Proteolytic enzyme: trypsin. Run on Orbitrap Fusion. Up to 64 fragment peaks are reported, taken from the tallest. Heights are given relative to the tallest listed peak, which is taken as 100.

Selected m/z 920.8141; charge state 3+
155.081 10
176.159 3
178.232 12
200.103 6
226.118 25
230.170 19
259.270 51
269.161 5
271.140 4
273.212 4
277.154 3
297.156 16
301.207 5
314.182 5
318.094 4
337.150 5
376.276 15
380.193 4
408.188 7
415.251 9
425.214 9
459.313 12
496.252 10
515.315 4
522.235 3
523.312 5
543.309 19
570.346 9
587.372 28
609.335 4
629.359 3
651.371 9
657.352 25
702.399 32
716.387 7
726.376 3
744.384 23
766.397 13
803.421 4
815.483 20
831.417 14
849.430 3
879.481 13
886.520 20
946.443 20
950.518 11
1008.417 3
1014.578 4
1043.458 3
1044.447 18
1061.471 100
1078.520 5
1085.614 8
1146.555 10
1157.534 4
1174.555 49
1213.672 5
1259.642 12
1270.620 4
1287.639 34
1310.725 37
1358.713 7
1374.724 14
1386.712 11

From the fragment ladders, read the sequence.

The precursor has m/z 920.8141 and charge 3+, which gives a neutral mass of 2759.420 Da.

Beginning at water plus a proton (19.018), read the y ions from the C-terminus:
y1 376.276: +357.258 = K(+229.16)
y2 523.312: +147.036 = M(+15.99)
y3 651.371: +128.059 = Q
y4 766.397: +115.026 = D
y5 879.481: +113.084 = L/I
y6 950.518: +71.037 = A
y? 1374.724: +424.206 = a gap (residues unknown)
Last y -> MH+ (whole peptide): 1385.70 = a gap (residues unknown)

b fragments, read from the N-terminus, starting with one proton (1.007):
b1 301.207: +300.200 = A with the terminal +229.16
b2 415.251: +114.044 = N
b3 543.309: +128.058 = Q
b4 657.352: +114.043 = N
b5 744.384: +87.032 = S
b6 831.417: +87.033 = S
b7 946.443: +115.026 = a mass that would fit D
b8 1061.471: +115.028 = D
b9 1174.555: +113.084 = L/I
b10 1287.639: +113.084 = L/I
b11 1386.712: +99.073 = V

These steps get as far as [+229.1629]-ANQNSS{115.026}DLLV{424.206}ALDQM[+15.9949]K[+229.1629], leaving the gaps open. I and L are not distinguished.

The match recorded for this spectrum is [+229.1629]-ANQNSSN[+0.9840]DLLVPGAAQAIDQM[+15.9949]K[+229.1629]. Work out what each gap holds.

Gap 115.026 -> N[+0.9840] (115.027)
Gap 424.206 -> PGAAQ (424.207)
The whole peptide comes to 2759.417 Da, against 2759.420 measured.

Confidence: firm, 99%
Assignments:
376.276 → y1
523.312 → y2
651.371 → y3
766.397 → y4
879.481 → y5
950.518 → y6
1374.724 → y11
301.207 → b1
415.251 → b2
543.309 → b3
657.352 → b4
744.384 → b5
831.417 → b6
946.443 → b7
1061.471 → b8
1174.555 → b9
1287.639 → b10
1386.712 → b11
459.313 → y2-CH4SO
587.372 → y3-CH4SO
702.399 → y4-CH4SO
815.483 → y5-CH4SO
886.520 → y6-CH4SO
1014.578 → y7-CH4SO
1085.614 → y8-CH4SO
1213.672 → y10-CH4SO
1310.725 → y11-CH4SO
726.376 → b5-H2O
1043.458 → b8-H2O
1044.447 → b8-NH3
1157.534 → b9-NH3
1270.620 → b10-NH3
273.212 → a1
515.315 → a3
629.359 → a4
716.387 → a5
803.421 → a6
1146.555 → a9
1259.642 → a10
1358.713 → a11
155.081 → internal PG
200.103 → internal AQ
226.118 → internal PGA
271.140 → internal AAQ
297.156 → internal PGAA
318.094 → internal SN[+0.9840]D
425.214 → internal PGAAQ
496.252 → internal PGAAQA
230.170 → intact tag